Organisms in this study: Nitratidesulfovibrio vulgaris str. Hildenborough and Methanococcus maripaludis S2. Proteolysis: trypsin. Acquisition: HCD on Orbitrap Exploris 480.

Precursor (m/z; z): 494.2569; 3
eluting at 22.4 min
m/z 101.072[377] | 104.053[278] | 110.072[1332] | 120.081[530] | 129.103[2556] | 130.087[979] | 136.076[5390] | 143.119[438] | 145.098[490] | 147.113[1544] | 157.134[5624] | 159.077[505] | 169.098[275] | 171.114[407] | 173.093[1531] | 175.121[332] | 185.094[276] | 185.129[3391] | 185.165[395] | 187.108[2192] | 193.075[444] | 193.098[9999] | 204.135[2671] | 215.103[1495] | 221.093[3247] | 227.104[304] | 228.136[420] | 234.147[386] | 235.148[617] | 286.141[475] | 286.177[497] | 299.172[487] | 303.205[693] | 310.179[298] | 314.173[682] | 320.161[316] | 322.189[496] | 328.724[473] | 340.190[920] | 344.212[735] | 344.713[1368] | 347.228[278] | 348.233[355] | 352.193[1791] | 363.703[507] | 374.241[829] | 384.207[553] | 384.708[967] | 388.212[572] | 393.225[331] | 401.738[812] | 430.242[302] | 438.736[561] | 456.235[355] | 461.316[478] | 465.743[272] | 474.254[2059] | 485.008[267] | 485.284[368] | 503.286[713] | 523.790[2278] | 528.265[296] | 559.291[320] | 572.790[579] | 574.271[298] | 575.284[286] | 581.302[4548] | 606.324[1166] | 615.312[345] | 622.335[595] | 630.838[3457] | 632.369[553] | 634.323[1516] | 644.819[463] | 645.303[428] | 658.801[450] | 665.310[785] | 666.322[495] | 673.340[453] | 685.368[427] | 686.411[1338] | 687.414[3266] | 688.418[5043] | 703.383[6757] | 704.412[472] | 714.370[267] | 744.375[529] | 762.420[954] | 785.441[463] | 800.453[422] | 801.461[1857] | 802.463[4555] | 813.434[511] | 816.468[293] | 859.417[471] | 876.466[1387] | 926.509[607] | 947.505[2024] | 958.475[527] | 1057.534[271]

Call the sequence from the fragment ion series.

In neutral form, the 3+ precursor at m/z 494.2569 has a mass of 1479.749 Da.

y ladder, read from the C-terminal end, beginning with water plus a proton (19.018):
y1 147.113: +128.095 = K
y2 204.135: +57.022 = G
y3 303.205: +99.070 = V
y4 374.241: +71.036 = A
y5 503.286: +129.045 = E
y6 634.323: +131.037 = M
y7 762.420: +128.097 = K
y8 876.466: +114.046 = N
y9 947.505: +71.039 = A
From the final y ion to the full peptide (MH+): 533.25 = an unresolved gap

Reading from the N-terminal end, the b series starts at a proton (1.007):
b2 221.093: +220.086 = possibly G + Y
b3 320.161: +99.068 = V

b 320.161 plus y 947.505 differs from the neutral mass plus two protons by 214.10 = possibly D + V

These steps get as far as [220.086]V[214.10]ANKMEAVGK, leaving the gaps open.

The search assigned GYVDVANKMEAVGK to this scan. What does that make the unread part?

220.086: GY, 220.085 by calculation
214.10: DV, 214.095 by calculation
The peptide's calculated mass is 1479.739 Da.

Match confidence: very high, 99%
Annotation:
m/z 193.098: a(2)
m/z 136.076: imm. Y
m/z 581.302: y(11)(2+)
m/z 630.838: y(12)(2+)
m/z 221.093: b(2)
m/z 204.135: y(2)
m/z 129.103: y(1)-H2O
m/z 523.790: y(10)(2+)
m/z 187.108: y(2)-NH3
m/z 474.254: y(9)(2+)
m/z 947.505: y(9)
m/z 147.113: y(1)
m/z 634.323: y(6)
m/z 215.103: internal VD
m/z 876.466: y(8)
m/z 130.087: y(1)-NH3
m/z 762.420: y(7)
m/z 374.241: y(4)
m/z 503.286: y(5)
m/z 303.205: y(3)
m/z 314.173: internal VDV
m/z 572.790: y(11)-NH3(2+)
m/z 438.736: y(8)(2+)
m/z 286.177: y(3)-NH3
m/z 286.141: internal DVA
m/z 143.119: internal VA-CO
m/z 228.136: internal AVG
m/z 171.114: internal VA
m/z 320.161: b(3)
m/z 104.053: imm. M
m/z 465.743: y(9)-NH3(2+)